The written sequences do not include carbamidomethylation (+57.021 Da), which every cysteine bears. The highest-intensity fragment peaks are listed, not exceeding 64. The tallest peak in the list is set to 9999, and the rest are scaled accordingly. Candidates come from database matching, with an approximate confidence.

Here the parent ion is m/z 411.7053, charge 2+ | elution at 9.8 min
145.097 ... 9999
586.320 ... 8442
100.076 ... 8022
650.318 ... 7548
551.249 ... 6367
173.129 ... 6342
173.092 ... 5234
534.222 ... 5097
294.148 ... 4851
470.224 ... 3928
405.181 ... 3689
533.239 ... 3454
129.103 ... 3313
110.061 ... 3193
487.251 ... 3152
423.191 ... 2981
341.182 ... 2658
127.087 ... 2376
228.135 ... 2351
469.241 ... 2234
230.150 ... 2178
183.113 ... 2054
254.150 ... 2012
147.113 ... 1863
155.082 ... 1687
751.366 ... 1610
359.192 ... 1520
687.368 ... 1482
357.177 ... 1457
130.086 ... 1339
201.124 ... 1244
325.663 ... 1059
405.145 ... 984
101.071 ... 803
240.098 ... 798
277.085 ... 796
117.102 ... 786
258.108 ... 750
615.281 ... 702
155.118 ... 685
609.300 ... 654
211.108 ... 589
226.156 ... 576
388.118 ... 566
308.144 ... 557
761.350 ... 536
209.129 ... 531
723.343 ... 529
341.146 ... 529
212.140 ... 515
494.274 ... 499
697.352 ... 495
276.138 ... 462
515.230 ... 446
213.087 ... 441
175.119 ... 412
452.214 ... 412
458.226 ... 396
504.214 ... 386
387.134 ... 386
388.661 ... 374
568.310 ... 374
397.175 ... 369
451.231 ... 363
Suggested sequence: ATVQEM(+15.99)K, very strong, 99%
Modifications: oxidation on M6; Formula: C33H59N9O13S; Calculated monoisotopic mass: 821.3953 Da; Explained intensity: 74%; Backbone bonds with an ion: 6 of 6; Measured neutral mass: 821.396 Da; Residues the ladder does not order: none
Peak labels: 145.10 [a2]; 586.32 [y5-CH4SO]; 650.32 [y5]; 551.25 [y4]; 173.13 [internal-TV-CO]; 173.09 [b2]; 534.22 [y4-NH3]; 294.15 [y2]; 405.18 [y3-H2O]; 533.24 [y4-H2O]; 129.10 [y1-H2O]; 487.25 [y4-CH4SO]; 423.19 [y3]; 228.14 [internal-VQ]; 230.15 [y2-CH4SO]; 183.11 [internal-TV-H2O]; 254.15 [b3-H2O]; 147.11 [y1]; 155.08 [b2-H2O]; 751.37 [y6]; 359.19 [y3-CH4SO]; 687.37 [y6-CH4SO]; 357.18 [internal-VQE]; 130.09 [y1-NH3]; 201.12 [internal-TV]; 325.66 [y5^2]; 405.15 [internal-QEM(+15.99)]; 101.07 [imm(Q)]; 240.10 [internal-QE-H2O]; 277.09 [internal-EM(+15.99)]; 258.11 [internal-QE]; 276.14 [y2-H2O]; 458.23 [internal-TVQE]; 504.21 [internal-VQEM(+15.99)]; 387.13 [internal-QEM(+15.99)-H2O]

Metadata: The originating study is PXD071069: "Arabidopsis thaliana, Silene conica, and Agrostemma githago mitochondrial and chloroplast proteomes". Experimental condition: organism: Arabidopsis thaliana; strain: Col-0; material: purified chloroplasts from rosette leaves; time: about 9 weeks after sowing; medium: potting mix, short day (10 h light); extract: PreOmics iST lysis, S-trap tryptic digest. Proteins were proteolysed with trypsin. Instrument: Q Exactive HF; fragmentation: HCD.